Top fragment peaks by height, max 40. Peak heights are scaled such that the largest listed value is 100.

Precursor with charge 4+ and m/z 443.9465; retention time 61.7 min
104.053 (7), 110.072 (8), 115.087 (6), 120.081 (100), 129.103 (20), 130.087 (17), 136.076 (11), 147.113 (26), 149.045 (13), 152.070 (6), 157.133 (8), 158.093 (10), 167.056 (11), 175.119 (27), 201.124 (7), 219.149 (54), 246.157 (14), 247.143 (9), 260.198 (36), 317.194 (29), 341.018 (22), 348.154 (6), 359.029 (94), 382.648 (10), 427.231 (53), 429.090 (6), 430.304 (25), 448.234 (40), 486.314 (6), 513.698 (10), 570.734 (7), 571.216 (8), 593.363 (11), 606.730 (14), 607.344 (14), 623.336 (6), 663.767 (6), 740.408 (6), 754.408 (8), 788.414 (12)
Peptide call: IADFDLSNQAPDMAAR with a potassium ion in place of a proton (+37.956 Da) (unlocalised)
How sure: low
Observed mass: 1771.757 Da
Explained peaks: 104.053 (imm M), 120.081 (imm F), 157.133 (a(2)), 158.093 (y(1)-NH3), 175.119 (y(1)), 246.157 (y(2)), 317.194 (y(3)), 448.234 (y(4))

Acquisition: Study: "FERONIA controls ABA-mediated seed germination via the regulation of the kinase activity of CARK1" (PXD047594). Sample source (organism): Arabidopsis thaliana. Experimental condition: material: immunoprecipitated protein; extract: immunoprecipitation, tryptic digest. The digest was prepared with trypsin. Peptides were fragmented with HCD and the spectra were recorded on Q Exactive HF.